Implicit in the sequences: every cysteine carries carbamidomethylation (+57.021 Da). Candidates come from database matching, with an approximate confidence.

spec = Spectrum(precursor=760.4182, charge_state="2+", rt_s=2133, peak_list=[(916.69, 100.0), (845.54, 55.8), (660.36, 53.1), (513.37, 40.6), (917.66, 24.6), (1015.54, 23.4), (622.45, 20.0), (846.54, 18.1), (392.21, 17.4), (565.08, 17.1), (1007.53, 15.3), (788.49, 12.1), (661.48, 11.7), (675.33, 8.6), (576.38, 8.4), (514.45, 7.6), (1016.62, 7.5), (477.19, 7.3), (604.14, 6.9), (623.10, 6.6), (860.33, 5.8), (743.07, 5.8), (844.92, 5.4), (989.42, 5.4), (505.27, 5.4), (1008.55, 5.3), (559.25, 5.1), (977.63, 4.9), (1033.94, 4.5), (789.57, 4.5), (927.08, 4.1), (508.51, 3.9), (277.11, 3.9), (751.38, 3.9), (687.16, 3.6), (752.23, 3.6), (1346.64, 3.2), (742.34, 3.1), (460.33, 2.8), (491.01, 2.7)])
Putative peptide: FEDLVAGKFPQLR
P(correct): 0.99
PTMs: none
Intensity explained: 89%
Backbone bonds with an ion: 8 of 12
Source protein: Iron-containing alcohol dehydrogenase (FXB42_01820, A0A5D0WWM4)
Precursor neutral mass: 1518.822 Da
Residues whose order the peaks leave open: F1-E2, P10-R13
Peak identities:
277.11,b2
392.21,b3
477.19,a4
505.27,b4
508.51,y9²⁺
513.37,y4
514.45,y4 isotope
565.08,y10²⁺
576.38,a5
622.45,y11²⁺
660.36,y5
661.48,y5 isotope
675.33,b6
751.38,precursor-H2O²⁺
788.49,y6
789.57,y6 isotope
845.54,y7
846.54,y7 isotope
860.33,b8
916.69,y8
917.66,y8 isotope
989.42,b9-H2O
1007.53,b9
1008.55,b9 isotope
1015.54,y9
1016.62,y9 isotope

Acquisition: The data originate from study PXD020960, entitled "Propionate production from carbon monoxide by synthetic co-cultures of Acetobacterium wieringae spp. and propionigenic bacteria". Species in the dataset: Acetobacterium wieringae and Anaerotignum neopropionicum DSM 3847. The sample: strain: Acetobacterium wieringae strain JM + Anaerotignum neopropionicum DSM 3847; material: cell pellet; treatment: carbon monoxide with 20 mM acetate; medium: basal medium with 1 mM formate, 0.1 g/L yeast extract, 20 mM acetate, CO/N2/CO2 (50:30:20) headspace; time: day 15; extract: SDS lysate, in-gel trypsin digest; fraction: gel slice 1. Proteins were cut into peptides with trypsin. Tandem mass spectra were obtained on LTQ Orbitrap by means of CID fragmentation. Fragment masses are of low resolution, good to about 0.5 m/z.